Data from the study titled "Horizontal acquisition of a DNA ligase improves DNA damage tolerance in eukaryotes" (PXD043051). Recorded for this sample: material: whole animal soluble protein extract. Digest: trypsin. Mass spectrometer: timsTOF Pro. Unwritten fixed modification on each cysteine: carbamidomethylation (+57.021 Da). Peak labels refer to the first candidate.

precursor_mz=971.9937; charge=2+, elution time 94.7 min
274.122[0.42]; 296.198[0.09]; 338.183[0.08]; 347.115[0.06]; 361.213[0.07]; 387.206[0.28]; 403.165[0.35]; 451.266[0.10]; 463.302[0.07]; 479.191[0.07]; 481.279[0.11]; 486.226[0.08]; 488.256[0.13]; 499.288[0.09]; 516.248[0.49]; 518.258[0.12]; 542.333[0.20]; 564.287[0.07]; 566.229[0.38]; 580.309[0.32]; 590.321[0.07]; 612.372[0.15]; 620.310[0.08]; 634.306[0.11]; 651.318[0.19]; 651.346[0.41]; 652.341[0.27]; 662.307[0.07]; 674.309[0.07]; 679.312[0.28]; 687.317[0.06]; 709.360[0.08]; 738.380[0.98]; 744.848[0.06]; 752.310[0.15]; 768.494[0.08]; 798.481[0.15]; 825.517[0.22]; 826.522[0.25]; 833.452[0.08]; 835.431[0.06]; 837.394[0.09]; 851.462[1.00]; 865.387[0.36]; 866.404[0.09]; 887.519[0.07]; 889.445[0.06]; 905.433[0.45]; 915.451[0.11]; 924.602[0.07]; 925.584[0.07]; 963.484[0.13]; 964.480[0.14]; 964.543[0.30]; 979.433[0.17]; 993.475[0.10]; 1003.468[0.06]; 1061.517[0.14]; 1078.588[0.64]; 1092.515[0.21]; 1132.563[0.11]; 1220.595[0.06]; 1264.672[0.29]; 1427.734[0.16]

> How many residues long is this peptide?
Number of residues: 15.

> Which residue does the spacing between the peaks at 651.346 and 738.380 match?
The two peaks differ by 87.034; this matches serine (S), residue mass 87.032.

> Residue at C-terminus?
R (arginine).

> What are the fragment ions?
338.18  y_2 +YR
451.27  y_3 +L
580.31  y_4 +E
651.35  y_5 +A
738.38  y_6 +S
851.46  y_7 +L
964.54  y_8 +I
1078.59  y_9 +N
1264.67  y_10 +W
1427.73  y_11 +Y
835.43  y_13^2 +LE
915.45  y_14^2 +C
274.12  b_2 +IC
387.21  b_3 +L
516.25  b_4 +E
679.31  b_5 +Y
865.39  b_6 +W
979.43  b_7 +N
1092.52  b_8 +I
833.45  y_7-18
488.26  a_4
651.32  a_5
837.39  a_6
963.48  precursor-17^2
403.17  internal CLE
479.19  internal EYW
566.23  internal CLEY

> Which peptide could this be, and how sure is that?
ICLEYWNILSAELYR, probability 99%
Likely interfering peptide: GLYHGVDNFVNEASFM[Oxidation]GMVGLLPGLAGK, 3+, precursor 970.48. Ions: y_6 542.33, y_8 768.49, y_9 825.52, b_9 1003.47